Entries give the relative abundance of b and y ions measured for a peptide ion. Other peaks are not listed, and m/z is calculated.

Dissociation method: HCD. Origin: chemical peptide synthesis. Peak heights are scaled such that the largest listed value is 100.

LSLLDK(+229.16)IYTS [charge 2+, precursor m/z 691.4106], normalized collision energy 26
201.123; 18 = b(2)
207.098; 23 = y(2)
314.207; 19 = b(3)
370.161; 19 = y(3)
427.292; 10 = b(4)
450.292; 39 = b(6)++
506.834; 25 = b(7)++
542.318; 11 = b(5)
588.365; 31 = b(8)++
591.353; 7 = y(8)++
638.889; 20 = b(9)++
840.503; 28 = y(5)
899.576; 77 = b(6)
955.530; 98 = y(6)
1012.660; 100 = b(7)
1068.614; 56 = y(7)
1175.724; 24 = b(8)
1181.698; 16 = y(8)
1268.730; 9 = y(9)

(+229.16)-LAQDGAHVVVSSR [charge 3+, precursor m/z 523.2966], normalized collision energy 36
175.119; 11 = y(1)
262.151; 3 = y(2)
343.254; 10 = b(1)
349.183; 9 = y(3)
392.227; 23 = y(7)++
414.291; 12 = b(2)
448.251; 38 = y(4)
456.257; 10 = y(9)++
461.751; 60 = b(7)++
511.285; 16 = b(8)++
542.350; 9 = b(3)
547.320; 100 = y(5)
560.819; 6 = b(9)++
610.353; 2 = b(10)++
613.318; 4 = y(12)++
646.388; 74 = y(6)
657.377; 34 = b(4)
714.398; 35 = b(5)
783.447; 13 = y(7)
785.435; 88 = b(6)
854.484; 2 = y(8)
911.506; 3 = y(9)
922.494; 2 = b(7)
1026.533; 3 = y(10)

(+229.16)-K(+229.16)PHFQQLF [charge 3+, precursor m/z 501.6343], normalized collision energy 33
166.086; 29 = y(1)
279.170; 9 = y(2)
294.218; 16 = b(1)++
342.744; 1 = b(2)++
411.274; 77 = b(3)++
484.808; 57 = b(4)++
548.837; 100 = b(5)++
587.428; 9 = b(1)
612.866; 87 = b(6)++
669.408; 6 = b(7)++

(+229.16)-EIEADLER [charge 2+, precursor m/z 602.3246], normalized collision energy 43
175.119; 100 = y(1)
304.162; 9 = y(2)
359.213; 53 = b(1)
417.246; 75 = y(3)
472.297; 23 = b(2)
532.273; 5 = y(4)
601.339; 33 = b(3)
603.310; 15 = y(5)
672.377; 13 = b(4)
732.352; 5 = y(6)
787.404; 67 = b(5)
845.436; 10 = y(7)
900.488; 4 = b(6)

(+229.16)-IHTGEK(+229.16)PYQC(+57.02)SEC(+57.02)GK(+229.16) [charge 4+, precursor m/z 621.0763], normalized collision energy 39
240.660; 5 = b(2)++
291.184; 5 = b(3)++
297.168; 11 = y(3)++
319.695; 4 = b(4)++
343.254; 15 = b(1)
375.566; 24 = b(6)+++
376.276; 14 = y(1)
384.216; 11 = b(5)++
407.917; 11 = b(7)+++
433.297; 64 = y(2)
462.271; 12 = b(8)+++
480.313; 16 = b(2)
504.957; 18 = b(9)+++
558.301; 4 = b(10)+++
562.845; 100 = b(6)++
587.312; 1 = b(11)+++
593.328; 64 = y(3)
611.371; 3 = b(7)++
630.326; 2 = b(12)+++
638.382; 1 = b(4)
692.903; 20 = b(8)++
722.370; 20 = y(4)
756.932; 21 = b(9)++
767.425; 7 = b(5)
809.402; 14 = y(5)
836.948; 3 = b(10)++
857.936; 1 = y(10)++
880.464; 2 = b(11)++
944.985; 4 = b(12)++
969.433; 6 = y(6)
1097.492; 1 = y(7)